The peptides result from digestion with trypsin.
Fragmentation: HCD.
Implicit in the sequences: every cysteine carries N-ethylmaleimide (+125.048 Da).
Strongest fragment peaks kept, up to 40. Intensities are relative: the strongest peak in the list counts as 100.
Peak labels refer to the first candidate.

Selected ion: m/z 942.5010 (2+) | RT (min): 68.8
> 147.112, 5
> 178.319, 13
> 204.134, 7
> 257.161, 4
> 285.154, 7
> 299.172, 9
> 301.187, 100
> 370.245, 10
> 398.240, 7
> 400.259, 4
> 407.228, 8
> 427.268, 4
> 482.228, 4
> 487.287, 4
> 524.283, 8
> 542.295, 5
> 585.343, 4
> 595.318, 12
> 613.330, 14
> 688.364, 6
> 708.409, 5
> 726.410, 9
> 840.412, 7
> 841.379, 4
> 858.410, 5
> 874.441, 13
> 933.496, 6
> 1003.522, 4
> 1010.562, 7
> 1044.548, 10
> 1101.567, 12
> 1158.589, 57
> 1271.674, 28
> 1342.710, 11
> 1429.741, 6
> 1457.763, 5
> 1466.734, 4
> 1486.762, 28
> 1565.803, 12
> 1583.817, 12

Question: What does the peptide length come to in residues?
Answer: 21 residues long.

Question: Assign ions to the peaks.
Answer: 147.11 y1, 204.13 y2, 301.19 y3, 400.26 y4, 487.29 y5, 688.36 y7, 874.44 y8, 1044.55 y10, 1101.57 y11, 1158.59 y12, 1271.67 y13, 1342.71 y14, 1429.74 y15, 1486.76 y16, 299.17 b4, 398.24 b5, 542.30 b7, 613.33 b8, 726.41 b9, 1010.56 b13, 1583.82 b18, 524.28 b7-18, 595.32 b8-18, 708.41 b9-18, 1466.73 b17-18, 1565.80 b18-18, 370.25 a5, 933.50 p-18^2+, 285.15 int. AGGV

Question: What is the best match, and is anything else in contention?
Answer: LAGGVGSAIGGGIWSNSVPGK [confident]

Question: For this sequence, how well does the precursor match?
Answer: Against the calculated m/z of 942.5023, the error is -1.4 ppm.